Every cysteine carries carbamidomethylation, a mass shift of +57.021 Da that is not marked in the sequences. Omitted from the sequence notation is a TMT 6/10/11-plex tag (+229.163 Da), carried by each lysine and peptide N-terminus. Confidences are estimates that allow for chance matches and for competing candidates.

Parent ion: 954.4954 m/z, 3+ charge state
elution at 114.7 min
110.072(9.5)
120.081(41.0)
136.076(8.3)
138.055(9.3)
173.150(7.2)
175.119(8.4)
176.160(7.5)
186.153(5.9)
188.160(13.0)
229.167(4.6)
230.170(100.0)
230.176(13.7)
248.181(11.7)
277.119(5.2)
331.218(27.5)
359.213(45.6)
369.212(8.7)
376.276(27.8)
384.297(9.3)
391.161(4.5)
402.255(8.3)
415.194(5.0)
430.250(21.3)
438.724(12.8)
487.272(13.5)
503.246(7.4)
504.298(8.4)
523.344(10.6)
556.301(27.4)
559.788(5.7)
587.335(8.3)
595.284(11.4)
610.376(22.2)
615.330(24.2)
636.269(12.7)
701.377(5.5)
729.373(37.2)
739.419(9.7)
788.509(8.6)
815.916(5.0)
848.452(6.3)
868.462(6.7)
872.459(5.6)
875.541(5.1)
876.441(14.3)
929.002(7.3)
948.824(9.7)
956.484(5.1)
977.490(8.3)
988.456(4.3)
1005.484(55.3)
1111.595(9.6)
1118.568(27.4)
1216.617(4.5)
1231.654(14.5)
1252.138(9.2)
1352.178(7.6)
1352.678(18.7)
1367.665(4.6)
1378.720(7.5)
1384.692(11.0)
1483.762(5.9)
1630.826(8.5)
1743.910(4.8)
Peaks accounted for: {"376.276": "y1", "523.344": "y2", "610.376": "y3", "739.419": "y4", "868.462": "y5", "1111.595": "y7", "556.301": "y7²⁺", "1384.692": "y10", "1483.762": "y11", "1630.826": "y12", "815.916": "y12²⁺", "1743.910": "y13", "872.459": "y13²⁺", "929.002": "y14²⁺", "1216.617": "y19²⁺", "1252.138": "y20²⁺", "359.213": "b1", "430.250": "b2", "487.272": "b3", "615.330": "b4", "729.373": "b5", "876.441": "b6", "1005.484": "b7", "1118.568": "b8", "1231.654": "b9", "1378.720": "b10", "1367.665": "y10-NH3", "988.456": "b7-NH3", "331.218": "a1", "402.255": "a2", "587.335": "a4", "701.377": "a5", "848.452": "a6", "977.490": "a7", "948.824": "precursor-NH3³⁺", "277.119": "int(FE)", "391.161": "int(NFE)", "120.081": "immonium F", "230.170": "whole tag"}
Candidate peptides: {"EAGQNFEIIFVSADRSEESFK": "confident, 99%"}
Elemental formula: C122[13C]8H199N29[15N]2O41
Error: -0.2 ppm
Explained intensity: 75%
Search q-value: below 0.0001
Source protein: Nucleoredoxin (NXN, Q6DKJ4)
Observed mass: 2860.464 Da

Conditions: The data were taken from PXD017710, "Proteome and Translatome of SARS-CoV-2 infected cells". The sample comes from Homo sapiens. Recorded for this sample: run type: fraction series; material: cells; fraction: 4. Digestion protease: trypsin. Tandem mass spectra were obtained on Q Exactive HF by means of HCD fragmentation.